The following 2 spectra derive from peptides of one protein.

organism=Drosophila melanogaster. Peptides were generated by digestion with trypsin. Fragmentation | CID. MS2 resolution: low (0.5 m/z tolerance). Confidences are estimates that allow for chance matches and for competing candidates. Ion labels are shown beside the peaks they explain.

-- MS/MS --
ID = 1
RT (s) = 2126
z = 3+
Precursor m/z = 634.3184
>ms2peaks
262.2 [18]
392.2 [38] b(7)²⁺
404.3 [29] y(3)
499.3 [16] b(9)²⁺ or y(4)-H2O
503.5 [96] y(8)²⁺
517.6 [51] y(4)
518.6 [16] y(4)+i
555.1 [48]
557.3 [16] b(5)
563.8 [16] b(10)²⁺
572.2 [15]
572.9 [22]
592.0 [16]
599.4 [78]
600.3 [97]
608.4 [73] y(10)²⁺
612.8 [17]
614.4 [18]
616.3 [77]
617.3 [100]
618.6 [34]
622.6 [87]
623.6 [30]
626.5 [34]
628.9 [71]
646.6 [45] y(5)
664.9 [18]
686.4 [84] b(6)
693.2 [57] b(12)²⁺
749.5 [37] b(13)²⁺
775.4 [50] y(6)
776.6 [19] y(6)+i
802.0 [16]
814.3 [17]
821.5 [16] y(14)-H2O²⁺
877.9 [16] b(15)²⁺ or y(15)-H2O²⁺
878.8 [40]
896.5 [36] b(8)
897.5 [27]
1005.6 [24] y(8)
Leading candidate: KIDEAEPLTEEEIQEK
Est. probability: 0.99
Other candidates: none found

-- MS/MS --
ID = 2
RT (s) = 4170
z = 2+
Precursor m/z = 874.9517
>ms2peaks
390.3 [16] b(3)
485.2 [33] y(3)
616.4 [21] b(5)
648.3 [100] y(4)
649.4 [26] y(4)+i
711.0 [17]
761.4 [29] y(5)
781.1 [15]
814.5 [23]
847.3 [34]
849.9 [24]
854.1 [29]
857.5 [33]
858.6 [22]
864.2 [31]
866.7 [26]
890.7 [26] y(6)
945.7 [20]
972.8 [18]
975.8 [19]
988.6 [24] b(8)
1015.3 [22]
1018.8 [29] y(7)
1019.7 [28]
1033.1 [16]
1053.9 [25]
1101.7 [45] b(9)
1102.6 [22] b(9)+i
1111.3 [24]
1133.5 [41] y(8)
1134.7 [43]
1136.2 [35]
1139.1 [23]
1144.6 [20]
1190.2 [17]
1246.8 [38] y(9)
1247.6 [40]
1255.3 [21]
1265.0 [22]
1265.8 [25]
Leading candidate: LFELLDQEIYYFR
Est. probability: 0.99
Other candidates: none found

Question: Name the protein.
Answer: Chromatin-remodeling complex ATPase chain Iswi (Iswi, Q24368).

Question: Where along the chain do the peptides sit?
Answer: LFELLDQEIYYFR (735-747), KIDEAEPLTEEEIQEK (774-789).

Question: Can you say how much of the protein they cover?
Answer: The protein has 1027 residues and they cover 29 of them (3%).